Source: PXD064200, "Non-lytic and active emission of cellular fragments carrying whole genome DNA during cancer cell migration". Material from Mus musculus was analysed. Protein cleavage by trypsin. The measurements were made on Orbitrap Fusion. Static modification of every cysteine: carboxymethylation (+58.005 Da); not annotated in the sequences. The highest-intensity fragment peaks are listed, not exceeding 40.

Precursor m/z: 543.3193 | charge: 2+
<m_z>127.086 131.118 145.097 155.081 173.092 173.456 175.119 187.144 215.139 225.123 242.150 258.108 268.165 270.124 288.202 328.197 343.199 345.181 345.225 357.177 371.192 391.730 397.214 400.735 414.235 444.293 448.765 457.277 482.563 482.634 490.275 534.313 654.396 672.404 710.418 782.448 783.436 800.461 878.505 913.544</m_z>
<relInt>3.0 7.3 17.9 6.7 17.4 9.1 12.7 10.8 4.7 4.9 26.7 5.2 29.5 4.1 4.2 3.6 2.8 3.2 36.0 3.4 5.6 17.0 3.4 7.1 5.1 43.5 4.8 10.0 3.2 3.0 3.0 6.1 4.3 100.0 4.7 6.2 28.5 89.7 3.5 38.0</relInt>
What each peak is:
145.097,a2
155.081,b2-H2O
173.092,b2
175.119,y1
187.144,int(TL-CO)
215.139,int(TL)
242.150,int(LQ)
258.108,int(QE)
268.165,b3-H2O
288.202,y2
328.197,y3-NH3
343.199,int(TLQ)
345.225,y3
357.177,int(QEV)
371.192,int(LQE)
391.730,y7-H2O++
400.735,y7++
414.235,b4
444.293,y4
448.765,y8-NH3++
457.277,y8++
534.313,p-H2O++
654.396,y6-H2O
672.404,y6
782.448,y7-H2O
783.436,y7-NH3
800.461,y7
913.544,y8
Peptide call: ATLQEVVGLR
Estimated confidence: 0.99
Modified residues: none | Calculated monoisotopic mass: 1084.6241 Da | Mass error: -0.0 ppm | Matched intensity: 91% | Bonds covered: 7 of 9 | Taxon: Mus musculus